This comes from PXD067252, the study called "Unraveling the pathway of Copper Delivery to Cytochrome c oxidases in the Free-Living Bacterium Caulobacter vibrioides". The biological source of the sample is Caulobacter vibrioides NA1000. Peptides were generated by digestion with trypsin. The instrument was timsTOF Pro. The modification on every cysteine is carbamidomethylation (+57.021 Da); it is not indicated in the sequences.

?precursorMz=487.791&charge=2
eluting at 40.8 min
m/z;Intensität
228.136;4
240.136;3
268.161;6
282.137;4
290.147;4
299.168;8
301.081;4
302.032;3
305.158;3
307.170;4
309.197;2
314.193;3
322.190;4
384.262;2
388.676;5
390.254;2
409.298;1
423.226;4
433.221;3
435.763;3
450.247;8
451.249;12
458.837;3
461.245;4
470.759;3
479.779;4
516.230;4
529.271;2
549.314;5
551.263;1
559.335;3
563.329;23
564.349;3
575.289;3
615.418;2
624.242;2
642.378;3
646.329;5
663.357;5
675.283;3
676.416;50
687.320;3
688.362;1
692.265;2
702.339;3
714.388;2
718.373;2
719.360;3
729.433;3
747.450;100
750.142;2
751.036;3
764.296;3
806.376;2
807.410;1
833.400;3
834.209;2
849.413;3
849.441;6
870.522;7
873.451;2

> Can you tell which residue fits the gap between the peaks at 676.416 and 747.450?
With a residue mass of 71.037, alanine (A) matches the gap of 71.034.

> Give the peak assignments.
y2 322.190
y4 450.247
y5 563.329
y6 676.416
y7 747.450
b2 228.136
b3 299.168
y2-17 305.158
y4-17 433.221
b6-18 564.349

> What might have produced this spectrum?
{"NIALLGAFR": 0.99}

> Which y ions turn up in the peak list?
y2, y4, y5, y6 and y7.